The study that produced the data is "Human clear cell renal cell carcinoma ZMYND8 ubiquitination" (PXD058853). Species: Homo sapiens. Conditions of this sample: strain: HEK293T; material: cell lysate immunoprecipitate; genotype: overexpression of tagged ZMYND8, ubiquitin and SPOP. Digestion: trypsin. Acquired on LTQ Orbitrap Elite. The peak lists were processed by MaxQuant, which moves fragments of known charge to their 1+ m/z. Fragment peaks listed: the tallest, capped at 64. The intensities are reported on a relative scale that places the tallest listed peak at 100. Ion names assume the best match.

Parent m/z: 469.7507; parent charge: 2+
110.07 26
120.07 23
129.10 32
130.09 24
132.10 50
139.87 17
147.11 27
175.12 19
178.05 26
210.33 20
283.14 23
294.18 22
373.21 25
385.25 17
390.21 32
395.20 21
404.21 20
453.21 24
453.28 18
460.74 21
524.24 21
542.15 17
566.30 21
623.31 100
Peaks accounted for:
132.10,y1 +L
373.21,y4 +GPS
453.21,b4
566.30,b5 +L
623.31,b6 +G
404.21,b8++ +PS
395.20,b8-H2O++
460.74,p-H2O++
110.07,immonium H
Sequences that fit: {"VSHELGPSL": 0.95}
Modified residues: none
Molecular formula: C41H67N11O14
Explained intensity: 48%
Bonds covered: 4 of 8
Protein match: ATP-dependent RNA helicase DHX30 (DHX30, Q7L2E3)
Cleavage: one end was not made by the enzyme
Residues the ladder does not order: V1-E4, P7-S8